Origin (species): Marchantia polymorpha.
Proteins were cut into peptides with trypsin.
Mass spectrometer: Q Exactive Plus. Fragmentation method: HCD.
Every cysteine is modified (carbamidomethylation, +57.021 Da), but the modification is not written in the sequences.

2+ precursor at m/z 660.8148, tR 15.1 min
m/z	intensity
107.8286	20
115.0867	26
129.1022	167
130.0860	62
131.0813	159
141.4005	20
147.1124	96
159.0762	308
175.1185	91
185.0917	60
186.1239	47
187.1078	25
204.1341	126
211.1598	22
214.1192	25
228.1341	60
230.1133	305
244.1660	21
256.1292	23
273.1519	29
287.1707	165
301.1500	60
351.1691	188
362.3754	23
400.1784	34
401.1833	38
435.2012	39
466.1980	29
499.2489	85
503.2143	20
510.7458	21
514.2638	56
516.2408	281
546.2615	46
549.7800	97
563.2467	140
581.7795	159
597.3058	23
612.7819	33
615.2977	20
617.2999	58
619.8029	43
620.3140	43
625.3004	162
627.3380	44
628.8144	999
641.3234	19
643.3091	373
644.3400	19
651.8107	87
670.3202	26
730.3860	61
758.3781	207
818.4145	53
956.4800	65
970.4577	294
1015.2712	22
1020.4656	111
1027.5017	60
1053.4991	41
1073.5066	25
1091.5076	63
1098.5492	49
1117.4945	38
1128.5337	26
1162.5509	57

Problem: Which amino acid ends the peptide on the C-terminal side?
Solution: Lysine (K)

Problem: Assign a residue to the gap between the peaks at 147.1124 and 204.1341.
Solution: The gap equals 57.0217 and corresponds to glycine (G), which has a residue mass of 57.0215.

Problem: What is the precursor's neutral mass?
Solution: A neutral mass of 1319.615 Da follows from (m/z − 1.00728) × 2.

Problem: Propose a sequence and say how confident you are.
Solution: SAAASDRVPDM[Oxidation]GK, secure, 99%

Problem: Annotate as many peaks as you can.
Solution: {"prec-CH4SO(2+)": 628.8144, "b2": 159.0762, "b3": 230.1133, "b10": 970.4577, "b8": 758.3781, "y3": 351.1691, "y1-H2O": 129.1022, "y3-CH4SO": 287.1707, "a2": 131.0813, "y11(2+)": 581.7795, "y5": 563.2467, "y2": 204.1341, "y11-CH4SO(2+)": 549.7800, "y1": 147.1124, "prec-H2O(2+)": 651.8107, "y5-CH4SO": 499.2489, "y9-CH4SO": 956.4800, "y10": 1091.5076, "y1-NH3": 130.0860, "a8": 730.3860, "b4": 301.1500, "y12(2+)": 617.2999, "y11": 1162.5509, "y10-CH4SO(2+)": 514.2638, "y7": 818.4145, "y11-CH4SO": 1098.5492, "y2-H2O": 186.1239, "y10(2+)": 546.2615, "b11-CH4SO": 1053.4991, "b11": 1117.4945, "y4": 466.1980, "y10-H2O": 1073.5066, "AAA internal": 214.1192, "y2-NH3": 187.1078, "y9(2+)": 510.7458, "b6": 503.2143}